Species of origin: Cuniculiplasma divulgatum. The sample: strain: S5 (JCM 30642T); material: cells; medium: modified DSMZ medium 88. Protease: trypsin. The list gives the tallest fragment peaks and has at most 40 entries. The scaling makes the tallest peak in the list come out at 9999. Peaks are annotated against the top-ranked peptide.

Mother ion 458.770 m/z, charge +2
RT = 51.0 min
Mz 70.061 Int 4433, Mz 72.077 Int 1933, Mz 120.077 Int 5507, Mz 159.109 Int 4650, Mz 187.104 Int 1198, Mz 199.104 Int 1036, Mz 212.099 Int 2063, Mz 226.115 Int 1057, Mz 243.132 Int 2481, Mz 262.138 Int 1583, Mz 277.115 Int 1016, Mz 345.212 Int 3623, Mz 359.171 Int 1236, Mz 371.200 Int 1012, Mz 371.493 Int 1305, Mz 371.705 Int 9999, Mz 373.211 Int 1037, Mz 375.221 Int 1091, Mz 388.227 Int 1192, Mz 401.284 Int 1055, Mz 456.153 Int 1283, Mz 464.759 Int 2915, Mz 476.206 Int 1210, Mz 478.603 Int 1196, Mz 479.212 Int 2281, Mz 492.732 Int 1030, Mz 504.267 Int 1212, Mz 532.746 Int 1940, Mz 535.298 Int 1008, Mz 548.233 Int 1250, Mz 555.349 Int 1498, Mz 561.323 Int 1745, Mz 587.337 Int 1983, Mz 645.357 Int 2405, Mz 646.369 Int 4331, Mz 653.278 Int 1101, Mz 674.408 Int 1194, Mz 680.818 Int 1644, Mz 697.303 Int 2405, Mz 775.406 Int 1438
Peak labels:
- 243.132: b2
- 262.138: y2
- 375.221: y3
- 561.323: y5
- 674.408: y6
ID: EILSVIDK
How sure: probable
Chemical formula: C41H73N9O14; Matched intensity: 10%; Residues the ladder does not order: E1-I2, S4-V5, D7-K8